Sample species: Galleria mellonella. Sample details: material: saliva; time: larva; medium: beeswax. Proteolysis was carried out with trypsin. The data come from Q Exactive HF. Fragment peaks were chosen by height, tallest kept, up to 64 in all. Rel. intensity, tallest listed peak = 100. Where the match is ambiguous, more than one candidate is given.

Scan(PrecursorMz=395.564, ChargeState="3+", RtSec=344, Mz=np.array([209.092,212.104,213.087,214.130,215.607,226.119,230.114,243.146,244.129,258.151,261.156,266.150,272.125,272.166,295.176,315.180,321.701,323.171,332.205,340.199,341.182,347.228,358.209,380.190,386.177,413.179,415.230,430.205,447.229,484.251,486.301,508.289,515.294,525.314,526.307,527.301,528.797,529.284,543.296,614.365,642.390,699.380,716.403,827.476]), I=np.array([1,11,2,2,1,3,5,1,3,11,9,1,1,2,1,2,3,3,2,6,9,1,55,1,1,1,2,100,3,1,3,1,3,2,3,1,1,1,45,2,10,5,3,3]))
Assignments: int PN = 212.104, b_2 = 214.130, b_4^2 = 215.607, y_2-H2O = 243.146, y_2-NH3 = 244.129, y_2 = 261.156, y_5^2 = 272.166, b_3 = 315.180, y_6^2 = 321.701, y_3-H2O = 340.199, y_3-NH3 = 341.182, y_3 = 358.209, b_4-NH3 = 413.179, b_4 = 430.205, y_4 = 486.301, a_5 = 515.294, b_5 = 543.296, y_6 = 642.390, b_7 = 699.380, b_8 = 827.476
What it could be:
* GRTDIVGKPNK (near certain)
Calculated monoisotopic mass: 1183.6673 Da
Matched intensity: 83%
Cleavages seen: 8 of 10
Neutral mass: 1183.670 Da
Residues the ladder does not order: G1-R2, N10-K11